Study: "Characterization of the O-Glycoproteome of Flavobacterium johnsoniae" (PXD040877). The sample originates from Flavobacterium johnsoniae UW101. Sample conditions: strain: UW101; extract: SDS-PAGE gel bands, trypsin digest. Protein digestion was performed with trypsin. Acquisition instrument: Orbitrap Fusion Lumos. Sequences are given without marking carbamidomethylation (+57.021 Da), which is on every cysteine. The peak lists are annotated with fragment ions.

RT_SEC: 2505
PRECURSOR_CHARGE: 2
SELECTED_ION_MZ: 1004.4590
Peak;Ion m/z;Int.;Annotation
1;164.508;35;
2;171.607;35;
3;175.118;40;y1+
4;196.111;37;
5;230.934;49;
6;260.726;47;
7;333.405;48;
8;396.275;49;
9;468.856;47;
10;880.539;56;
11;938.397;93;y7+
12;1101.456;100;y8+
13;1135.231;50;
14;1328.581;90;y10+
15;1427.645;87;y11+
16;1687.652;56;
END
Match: FFNATVNLYNTTW(+31.99)NDR, 0.35